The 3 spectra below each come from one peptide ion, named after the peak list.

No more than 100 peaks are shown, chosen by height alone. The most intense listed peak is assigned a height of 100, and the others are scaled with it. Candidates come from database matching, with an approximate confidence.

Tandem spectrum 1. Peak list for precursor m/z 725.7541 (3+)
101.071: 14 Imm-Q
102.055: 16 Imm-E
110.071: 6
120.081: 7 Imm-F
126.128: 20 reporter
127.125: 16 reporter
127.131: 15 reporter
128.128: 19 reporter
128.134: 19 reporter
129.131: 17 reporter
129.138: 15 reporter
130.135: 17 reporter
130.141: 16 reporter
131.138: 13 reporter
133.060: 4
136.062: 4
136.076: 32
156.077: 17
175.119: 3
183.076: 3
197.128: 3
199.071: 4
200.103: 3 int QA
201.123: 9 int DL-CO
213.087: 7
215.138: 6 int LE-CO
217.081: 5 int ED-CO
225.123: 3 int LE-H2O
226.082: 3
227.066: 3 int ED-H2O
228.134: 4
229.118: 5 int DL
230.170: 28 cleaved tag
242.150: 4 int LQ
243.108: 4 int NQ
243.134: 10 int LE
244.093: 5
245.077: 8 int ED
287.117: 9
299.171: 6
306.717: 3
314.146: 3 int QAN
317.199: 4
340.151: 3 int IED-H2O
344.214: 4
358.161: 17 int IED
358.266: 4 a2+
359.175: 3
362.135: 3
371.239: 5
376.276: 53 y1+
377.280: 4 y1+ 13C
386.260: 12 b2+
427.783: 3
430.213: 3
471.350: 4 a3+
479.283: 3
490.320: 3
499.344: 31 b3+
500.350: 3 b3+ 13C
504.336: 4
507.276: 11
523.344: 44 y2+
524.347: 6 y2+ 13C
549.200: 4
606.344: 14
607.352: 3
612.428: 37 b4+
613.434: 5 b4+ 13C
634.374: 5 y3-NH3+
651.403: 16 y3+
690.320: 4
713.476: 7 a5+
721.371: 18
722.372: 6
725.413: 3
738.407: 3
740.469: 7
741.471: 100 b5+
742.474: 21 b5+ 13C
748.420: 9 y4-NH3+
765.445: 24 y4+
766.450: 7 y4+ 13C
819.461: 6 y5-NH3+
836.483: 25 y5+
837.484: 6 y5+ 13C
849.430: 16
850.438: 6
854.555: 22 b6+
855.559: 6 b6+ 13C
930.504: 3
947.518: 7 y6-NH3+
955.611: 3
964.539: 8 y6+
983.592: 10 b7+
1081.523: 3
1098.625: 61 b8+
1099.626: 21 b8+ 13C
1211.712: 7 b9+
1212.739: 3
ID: (tmt)-GVLLEIEDLQANQFK(tmt) [99%]
Calculated mass: 2174.2353 Da
Neutral mass: 2174.240 Da

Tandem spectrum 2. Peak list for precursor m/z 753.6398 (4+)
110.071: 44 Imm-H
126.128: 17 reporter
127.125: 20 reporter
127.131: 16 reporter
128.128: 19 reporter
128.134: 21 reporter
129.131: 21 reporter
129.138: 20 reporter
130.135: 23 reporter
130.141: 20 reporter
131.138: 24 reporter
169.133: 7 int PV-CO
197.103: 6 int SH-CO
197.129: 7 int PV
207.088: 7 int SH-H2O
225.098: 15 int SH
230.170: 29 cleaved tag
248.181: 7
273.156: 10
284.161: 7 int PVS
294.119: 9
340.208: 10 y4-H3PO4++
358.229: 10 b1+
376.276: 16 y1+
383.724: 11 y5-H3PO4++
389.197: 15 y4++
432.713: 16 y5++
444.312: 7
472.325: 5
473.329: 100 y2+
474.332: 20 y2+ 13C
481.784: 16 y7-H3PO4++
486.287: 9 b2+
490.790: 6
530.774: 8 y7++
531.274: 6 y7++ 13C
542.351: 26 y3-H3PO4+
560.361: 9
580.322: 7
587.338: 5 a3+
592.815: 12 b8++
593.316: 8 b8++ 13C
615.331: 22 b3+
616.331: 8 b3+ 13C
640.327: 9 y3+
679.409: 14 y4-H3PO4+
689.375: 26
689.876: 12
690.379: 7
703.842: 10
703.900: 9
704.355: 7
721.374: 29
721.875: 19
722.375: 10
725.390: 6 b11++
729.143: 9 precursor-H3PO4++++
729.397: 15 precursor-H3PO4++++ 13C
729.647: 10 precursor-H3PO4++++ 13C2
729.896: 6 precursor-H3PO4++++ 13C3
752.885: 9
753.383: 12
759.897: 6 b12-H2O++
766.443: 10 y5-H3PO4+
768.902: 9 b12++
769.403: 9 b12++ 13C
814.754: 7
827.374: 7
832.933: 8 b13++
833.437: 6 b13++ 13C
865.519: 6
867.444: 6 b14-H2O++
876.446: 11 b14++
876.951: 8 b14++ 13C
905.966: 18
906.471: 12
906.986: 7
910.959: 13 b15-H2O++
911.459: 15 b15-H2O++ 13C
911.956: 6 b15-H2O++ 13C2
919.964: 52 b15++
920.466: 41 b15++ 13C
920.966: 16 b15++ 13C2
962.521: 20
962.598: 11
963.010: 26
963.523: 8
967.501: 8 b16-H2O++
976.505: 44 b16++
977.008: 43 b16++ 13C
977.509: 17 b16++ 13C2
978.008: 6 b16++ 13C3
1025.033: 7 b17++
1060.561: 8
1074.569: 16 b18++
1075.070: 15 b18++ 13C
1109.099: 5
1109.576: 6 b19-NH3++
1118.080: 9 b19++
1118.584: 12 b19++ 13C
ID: (tmt)-QQEPSTQRPPASQSSLPVSHS(ph)PK(tmt) [99%]
Calculated mass: 3010.5279 Da
Neutral mass: 3010.530 Da

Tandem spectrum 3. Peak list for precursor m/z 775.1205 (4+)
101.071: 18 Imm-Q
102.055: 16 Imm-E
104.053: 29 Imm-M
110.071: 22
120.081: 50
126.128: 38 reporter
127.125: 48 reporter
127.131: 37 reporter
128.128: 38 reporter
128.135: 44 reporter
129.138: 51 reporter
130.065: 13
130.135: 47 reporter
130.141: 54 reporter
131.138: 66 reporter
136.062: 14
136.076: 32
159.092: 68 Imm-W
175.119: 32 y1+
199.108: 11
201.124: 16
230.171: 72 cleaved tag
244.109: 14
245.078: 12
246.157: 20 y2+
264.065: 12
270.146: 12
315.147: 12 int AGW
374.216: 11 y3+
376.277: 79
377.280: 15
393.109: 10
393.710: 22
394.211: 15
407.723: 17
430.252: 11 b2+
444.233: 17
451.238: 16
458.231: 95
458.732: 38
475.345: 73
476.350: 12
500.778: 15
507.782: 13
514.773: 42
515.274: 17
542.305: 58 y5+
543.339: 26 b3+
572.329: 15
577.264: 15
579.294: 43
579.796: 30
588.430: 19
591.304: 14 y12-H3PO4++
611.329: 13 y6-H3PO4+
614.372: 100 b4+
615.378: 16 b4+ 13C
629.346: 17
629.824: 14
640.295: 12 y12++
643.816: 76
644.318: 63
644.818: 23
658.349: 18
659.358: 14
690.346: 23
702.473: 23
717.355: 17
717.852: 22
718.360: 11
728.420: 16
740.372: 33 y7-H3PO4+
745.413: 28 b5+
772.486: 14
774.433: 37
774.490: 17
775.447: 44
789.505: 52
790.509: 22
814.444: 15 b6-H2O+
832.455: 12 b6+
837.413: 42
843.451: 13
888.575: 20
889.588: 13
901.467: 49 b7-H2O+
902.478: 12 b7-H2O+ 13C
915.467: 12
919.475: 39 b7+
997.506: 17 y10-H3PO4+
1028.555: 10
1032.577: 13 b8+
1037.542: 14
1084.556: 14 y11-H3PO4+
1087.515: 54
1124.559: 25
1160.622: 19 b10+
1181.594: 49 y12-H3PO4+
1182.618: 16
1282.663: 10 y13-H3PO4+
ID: (tmt)-AELAMSSLAGWQNETPSGSLES(ph)PAQAR [90%] or (tmt)-AELAMSSLAGWQNETPSGS(ph)LESPAQAR [5%]
Calculated mass: 3096.4426 Da
Neutral mass: 3096.453 Da

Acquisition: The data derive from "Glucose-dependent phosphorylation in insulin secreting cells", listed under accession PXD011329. The sample material stems from Rattus norvegicus. The study asks how glucose stimulation changes protein phosphorylation and kinase activity over time in insulin-secreting rat beta-cells. INS-1E cells were exposed to high glucose (16.7 mM) or kept at low glucose (2.5 mM) for 5, 30 and 60 min. Samples were TMT10plex-multiplexed, so each run holds several conditions, and both phospho-enriched and non-enriched fractions were analysed. The protease used was trypsin. Instrument = LTQ Orbitrap Elite.